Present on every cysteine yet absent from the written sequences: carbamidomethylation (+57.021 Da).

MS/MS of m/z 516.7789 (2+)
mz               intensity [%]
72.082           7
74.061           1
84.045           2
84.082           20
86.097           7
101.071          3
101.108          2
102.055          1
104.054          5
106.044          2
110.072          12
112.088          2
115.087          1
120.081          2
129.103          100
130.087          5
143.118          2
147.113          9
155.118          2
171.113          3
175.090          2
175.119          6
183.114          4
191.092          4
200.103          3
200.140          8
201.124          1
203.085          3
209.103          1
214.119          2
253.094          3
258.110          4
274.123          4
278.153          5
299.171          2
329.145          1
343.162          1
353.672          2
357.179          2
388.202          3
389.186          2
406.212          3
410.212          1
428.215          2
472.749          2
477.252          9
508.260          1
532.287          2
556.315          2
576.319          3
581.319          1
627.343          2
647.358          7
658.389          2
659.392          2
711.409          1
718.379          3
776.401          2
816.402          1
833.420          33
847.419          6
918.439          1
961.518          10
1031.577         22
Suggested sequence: AKGEAVAQMK
Chance of being right: 99%
Other candidates: none close
Mods: none
Molecular formula: C43H77N13O14S
Calculated mass: 1031.5434 Da
Mass error: -0.1 ppm
Taxon: Streptomyces rimosus
Assignments: 72.082 is imm. V, 84.045 is imm. E-18, 84.082 is imm. K-17, 101.071 is imm. Q, 101.108 is imm. K, 102.055 is imm. E, 104.054 is imm. M, 129.103 is y1-18, 130.087 is y1-17, 147.113 is y1, 183.114 is b2-17, 200.140 is b2, 258.110 is int. GEA, 278.153 is y2, 299.171 is int. VAQ, 357.179 is int. GEAV, 388.202 is y3-18, 389.186 is y3-17, 406.212 is y3, 472.749 is y9-17(2+), 477.252 is y4, 556.315 is b6, 576.319 is y5, 627.343 is b7, 647.358 is y6, 776.401 is y7, 816.402 is y8-17, 833.420 is y8, 961.518 is y9

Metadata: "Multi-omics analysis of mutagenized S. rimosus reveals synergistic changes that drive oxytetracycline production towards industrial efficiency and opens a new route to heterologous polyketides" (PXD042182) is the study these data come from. The sample originates from Streptomyces rimosus subsp. rimosus. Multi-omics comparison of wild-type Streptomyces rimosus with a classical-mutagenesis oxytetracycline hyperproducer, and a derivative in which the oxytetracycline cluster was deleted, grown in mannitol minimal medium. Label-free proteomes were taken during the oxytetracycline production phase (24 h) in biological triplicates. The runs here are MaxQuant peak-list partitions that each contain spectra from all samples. Conditions of this sample: material: cells. Enzyme: trypsin. MS used: Q Exactive HF. Peaks come from MaxQuant's processed lists, in which most multiply charged fragments are given as 1+.